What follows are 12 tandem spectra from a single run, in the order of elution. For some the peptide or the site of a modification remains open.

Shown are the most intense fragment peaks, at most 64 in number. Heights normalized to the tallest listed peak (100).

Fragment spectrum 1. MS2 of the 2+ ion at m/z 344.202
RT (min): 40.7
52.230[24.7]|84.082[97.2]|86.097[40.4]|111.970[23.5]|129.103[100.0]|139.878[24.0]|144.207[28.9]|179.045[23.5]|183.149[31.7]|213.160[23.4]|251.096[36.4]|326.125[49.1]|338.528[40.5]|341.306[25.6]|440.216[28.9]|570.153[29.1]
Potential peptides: unknown

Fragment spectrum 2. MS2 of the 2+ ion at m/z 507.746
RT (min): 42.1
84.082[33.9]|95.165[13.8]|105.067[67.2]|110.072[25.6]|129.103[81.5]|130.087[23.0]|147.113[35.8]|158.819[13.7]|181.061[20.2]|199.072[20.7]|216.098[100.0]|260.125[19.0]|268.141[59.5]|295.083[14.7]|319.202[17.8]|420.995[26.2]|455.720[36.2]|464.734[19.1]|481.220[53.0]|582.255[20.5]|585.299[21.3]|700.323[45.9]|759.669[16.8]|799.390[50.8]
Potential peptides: {"SQVDHETAK": "95%"}
Ion assignments: 147.113 (y1) | 319.202 (y3) | 585.299 (y5) | 700.323 (y6) | 799.390 (y7) | 216.098 (b2) | 129.103 (y1-18) | 130.087 (y1-17) | 455.720 (y8-17^2+) | 199.072 (b2-17) | 84.082 (immonium K-17) | 110.072 (immonium H)

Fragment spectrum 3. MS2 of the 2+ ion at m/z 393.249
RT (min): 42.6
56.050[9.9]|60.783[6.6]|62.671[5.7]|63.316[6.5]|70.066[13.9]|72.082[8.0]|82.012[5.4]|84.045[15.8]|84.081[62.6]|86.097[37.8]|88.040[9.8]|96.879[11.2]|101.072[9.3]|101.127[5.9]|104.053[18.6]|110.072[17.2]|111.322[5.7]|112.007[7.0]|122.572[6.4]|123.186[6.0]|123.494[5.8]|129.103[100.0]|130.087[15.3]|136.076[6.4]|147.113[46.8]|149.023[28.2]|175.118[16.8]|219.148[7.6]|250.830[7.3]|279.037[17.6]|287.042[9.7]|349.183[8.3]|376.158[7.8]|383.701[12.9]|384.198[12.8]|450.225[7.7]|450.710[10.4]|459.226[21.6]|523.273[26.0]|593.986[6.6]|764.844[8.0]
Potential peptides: no reliable match

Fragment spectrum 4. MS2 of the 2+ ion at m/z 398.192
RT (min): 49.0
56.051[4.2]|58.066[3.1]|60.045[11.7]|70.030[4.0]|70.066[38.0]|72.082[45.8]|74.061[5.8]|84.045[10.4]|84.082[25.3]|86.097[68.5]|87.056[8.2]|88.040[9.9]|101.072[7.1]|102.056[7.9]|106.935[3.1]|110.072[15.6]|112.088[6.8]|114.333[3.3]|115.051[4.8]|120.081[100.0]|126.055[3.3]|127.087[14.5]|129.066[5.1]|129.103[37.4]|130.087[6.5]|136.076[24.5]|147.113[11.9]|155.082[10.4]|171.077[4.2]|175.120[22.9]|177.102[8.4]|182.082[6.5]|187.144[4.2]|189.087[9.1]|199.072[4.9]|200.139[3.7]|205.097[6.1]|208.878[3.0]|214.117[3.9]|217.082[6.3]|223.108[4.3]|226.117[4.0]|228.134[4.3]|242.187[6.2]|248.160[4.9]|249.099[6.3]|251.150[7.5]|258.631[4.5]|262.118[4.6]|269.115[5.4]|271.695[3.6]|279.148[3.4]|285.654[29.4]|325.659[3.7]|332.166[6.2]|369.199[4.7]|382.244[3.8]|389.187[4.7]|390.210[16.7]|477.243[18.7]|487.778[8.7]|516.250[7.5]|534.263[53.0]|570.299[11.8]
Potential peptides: {"GGFGSSGAR": "80%"}
Ion assignments: 175.120 (y1) | 390.210 (y4) | 477.243 (y5) | 534.263 (y6) | 115.051 (b2) | 262.118 (b3) | 516.250 (y6-18) | 258.631 (y6-18^2+) | 332.166 (y7-18^2+) | 87.056 (a2) | 389.187 (p-18^2+) | 60.045 (immonium S) | 112.088 (immonium R-17) | 120.081 (immonium F)

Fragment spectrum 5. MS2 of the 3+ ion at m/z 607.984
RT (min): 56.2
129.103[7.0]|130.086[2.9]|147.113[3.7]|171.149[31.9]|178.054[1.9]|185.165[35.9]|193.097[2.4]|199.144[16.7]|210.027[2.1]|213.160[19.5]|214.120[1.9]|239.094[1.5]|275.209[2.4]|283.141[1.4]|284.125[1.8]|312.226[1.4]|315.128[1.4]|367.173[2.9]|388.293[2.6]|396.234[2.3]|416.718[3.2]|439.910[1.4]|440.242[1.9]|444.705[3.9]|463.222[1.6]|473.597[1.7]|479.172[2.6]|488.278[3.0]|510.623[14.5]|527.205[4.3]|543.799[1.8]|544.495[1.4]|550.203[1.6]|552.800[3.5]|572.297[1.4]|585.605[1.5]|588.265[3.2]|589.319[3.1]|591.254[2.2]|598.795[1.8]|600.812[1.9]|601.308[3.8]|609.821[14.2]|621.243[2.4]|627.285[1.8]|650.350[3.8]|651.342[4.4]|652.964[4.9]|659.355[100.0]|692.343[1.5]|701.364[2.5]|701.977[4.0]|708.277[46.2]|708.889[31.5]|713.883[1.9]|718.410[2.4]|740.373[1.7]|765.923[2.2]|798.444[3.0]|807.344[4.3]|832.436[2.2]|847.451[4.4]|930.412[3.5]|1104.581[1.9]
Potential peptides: unassigned

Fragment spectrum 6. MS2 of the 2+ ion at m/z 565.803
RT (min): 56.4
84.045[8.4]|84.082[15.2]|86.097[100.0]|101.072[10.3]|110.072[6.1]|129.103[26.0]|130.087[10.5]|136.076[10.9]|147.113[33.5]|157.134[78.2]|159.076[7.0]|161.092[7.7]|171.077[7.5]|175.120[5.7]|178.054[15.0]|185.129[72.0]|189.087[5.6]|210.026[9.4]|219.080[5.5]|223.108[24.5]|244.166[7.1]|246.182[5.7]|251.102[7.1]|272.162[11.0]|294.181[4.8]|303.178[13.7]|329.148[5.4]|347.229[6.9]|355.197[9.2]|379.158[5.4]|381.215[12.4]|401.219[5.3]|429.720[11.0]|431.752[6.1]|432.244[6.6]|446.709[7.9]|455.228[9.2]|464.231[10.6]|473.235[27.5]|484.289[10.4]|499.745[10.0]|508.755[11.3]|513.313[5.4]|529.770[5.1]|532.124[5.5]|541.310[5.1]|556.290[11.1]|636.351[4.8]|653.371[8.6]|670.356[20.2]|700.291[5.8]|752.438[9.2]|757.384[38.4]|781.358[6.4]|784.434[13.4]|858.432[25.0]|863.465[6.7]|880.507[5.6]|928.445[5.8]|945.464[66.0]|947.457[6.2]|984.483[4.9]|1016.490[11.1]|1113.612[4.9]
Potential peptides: {"SYQVQQHLK": "55%"}
Ion assignments: 147.113 (y1) | 653.371 (y5) | 752.438 (y6) | 880.507 (y7) | 251.102 (b2) | 379.158 (b3) | 984.483 (b8) | 129.103 (y1-18) | 130.087 (y1-17) | 636.351 (y5-17) | 863.465 (y7-17) | 432.244 (y7-17^2+) | 223.108 (a2) | 84.045 (immonium Q-17) | 84.082 (immonium K-17) | 86.097 (immonium L/I) | 101.072 (immonium Q) | 110.072 (immonium H) | 136.076 (immonium Y)

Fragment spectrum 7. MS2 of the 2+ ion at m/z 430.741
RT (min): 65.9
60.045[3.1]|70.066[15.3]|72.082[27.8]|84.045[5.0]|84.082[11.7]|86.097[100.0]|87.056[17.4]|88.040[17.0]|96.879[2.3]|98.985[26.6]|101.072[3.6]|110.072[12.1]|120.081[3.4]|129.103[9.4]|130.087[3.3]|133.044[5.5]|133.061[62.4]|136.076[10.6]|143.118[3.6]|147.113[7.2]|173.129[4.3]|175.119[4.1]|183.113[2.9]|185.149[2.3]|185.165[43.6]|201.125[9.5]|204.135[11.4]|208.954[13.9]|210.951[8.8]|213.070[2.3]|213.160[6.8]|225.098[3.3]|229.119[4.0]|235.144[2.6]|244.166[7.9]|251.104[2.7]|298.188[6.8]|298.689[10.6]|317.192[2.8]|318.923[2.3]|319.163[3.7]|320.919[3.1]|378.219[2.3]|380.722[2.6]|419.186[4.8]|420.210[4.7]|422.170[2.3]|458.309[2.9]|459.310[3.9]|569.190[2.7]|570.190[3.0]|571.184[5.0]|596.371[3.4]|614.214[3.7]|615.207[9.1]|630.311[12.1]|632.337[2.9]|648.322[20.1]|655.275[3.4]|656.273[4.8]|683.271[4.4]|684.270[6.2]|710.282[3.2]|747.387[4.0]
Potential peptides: unidentified

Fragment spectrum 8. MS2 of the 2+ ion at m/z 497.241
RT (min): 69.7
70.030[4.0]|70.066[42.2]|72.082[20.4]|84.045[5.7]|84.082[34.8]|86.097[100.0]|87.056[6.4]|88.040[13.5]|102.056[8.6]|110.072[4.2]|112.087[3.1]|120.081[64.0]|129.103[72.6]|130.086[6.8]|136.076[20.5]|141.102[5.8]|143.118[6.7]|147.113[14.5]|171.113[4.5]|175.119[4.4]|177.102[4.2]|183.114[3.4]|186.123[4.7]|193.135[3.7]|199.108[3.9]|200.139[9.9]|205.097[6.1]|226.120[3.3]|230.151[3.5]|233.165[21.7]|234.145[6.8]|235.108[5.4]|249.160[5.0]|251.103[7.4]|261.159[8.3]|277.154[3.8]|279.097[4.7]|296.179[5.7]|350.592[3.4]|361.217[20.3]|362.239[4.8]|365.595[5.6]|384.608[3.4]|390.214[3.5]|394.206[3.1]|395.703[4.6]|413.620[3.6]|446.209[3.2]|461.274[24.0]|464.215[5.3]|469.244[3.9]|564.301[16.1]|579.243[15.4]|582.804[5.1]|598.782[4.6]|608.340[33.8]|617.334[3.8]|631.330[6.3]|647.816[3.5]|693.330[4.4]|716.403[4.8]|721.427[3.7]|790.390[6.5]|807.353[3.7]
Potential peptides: unidentified

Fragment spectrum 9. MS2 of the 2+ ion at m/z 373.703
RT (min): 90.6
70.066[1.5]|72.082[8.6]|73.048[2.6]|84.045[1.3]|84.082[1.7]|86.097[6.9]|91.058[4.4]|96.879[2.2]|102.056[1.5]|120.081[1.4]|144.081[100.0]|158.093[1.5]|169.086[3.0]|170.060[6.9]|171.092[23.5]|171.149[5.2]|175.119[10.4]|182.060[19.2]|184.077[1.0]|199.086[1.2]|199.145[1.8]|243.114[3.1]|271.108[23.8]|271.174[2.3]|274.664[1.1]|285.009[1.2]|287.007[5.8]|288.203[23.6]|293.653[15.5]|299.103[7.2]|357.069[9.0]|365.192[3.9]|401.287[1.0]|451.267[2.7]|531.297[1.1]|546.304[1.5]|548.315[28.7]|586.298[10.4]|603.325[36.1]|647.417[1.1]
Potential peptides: none found

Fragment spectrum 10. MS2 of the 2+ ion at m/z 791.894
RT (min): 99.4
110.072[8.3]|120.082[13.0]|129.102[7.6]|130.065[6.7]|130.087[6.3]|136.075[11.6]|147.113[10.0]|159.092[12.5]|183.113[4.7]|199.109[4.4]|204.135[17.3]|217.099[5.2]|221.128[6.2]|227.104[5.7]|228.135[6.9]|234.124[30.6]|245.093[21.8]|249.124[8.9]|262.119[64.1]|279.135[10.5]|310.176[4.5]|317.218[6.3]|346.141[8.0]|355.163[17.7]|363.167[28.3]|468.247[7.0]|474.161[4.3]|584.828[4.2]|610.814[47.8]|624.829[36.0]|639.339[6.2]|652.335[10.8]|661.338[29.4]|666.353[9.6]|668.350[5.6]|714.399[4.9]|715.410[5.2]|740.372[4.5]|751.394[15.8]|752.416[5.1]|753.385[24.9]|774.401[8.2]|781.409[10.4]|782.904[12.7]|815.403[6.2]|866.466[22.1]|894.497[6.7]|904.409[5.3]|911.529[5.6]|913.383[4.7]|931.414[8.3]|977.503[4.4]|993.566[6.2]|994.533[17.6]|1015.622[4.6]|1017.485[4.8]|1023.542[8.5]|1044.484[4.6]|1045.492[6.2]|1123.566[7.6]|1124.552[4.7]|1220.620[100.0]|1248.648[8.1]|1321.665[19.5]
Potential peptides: no reliable match

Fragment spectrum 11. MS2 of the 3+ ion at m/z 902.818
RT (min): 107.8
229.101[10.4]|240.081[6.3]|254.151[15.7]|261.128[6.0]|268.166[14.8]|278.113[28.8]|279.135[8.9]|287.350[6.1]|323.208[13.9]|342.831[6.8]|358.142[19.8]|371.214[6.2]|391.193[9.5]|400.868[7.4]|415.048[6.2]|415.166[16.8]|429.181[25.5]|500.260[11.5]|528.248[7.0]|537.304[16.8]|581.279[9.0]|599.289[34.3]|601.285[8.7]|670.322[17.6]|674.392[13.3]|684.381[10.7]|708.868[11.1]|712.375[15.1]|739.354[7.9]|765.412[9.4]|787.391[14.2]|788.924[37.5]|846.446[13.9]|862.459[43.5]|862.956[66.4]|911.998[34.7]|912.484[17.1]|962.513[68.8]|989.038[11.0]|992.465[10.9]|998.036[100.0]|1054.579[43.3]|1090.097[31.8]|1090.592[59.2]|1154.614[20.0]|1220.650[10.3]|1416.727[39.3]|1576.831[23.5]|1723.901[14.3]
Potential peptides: {"IGPMEAIATVFPVTGLVRDSDGGYIK": "90%"}
Ion assignments: 537.304 (y5) | 739.354 (y7) | 1576.831 (y15) | 788.924 (y15^2+) | 1723.901 (y16) | 862.459 (y16^2+) | 911.998 (y17^2+) | 962.513 (y18^2+) | 998.036 (y19^2+) | 1054.579 (y20^2+) | 1090.097 (y21^2+) | 1154.614 (y22^2+) | 268.166 (b3) | 528.248 (b5) | 599.289 (b6) | 712.375 (b7) | 992.465 (y9-18) | 989.038 (y19-18^2+) | 581.279 (b6-18) | 684.381 (a7) | 229.101 (internal PM) | 278.113 (internal GGY) | 358.142 (internal PME) | 415.166 (internal GPME) | 429.181 (internal PMEA) | 862.956 (y16^2+ 13C) | 1090.592 (y21^2+ 13C)

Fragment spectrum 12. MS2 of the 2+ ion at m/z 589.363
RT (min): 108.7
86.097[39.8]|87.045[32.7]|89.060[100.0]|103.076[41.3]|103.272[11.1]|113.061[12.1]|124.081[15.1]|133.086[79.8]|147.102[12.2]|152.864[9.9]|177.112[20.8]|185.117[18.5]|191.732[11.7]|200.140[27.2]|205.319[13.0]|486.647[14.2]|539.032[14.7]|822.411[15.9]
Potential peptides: not identified

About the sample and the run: Sample organism: Saccharomyces cerevisiae. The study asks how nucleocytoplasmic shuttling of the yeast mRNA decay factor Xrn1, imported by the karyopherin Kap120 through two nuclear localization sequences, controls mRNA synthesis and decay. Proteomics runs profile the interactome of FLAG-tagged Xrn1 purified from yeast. The sample: treatment: anti-FLAG pull-down (bait Xrn1-FLAG); extract: SDS-PAGE in-gel tryptic digest. Proteolytic enzyme: trypsin. Acquired on Q Exactive with HCD.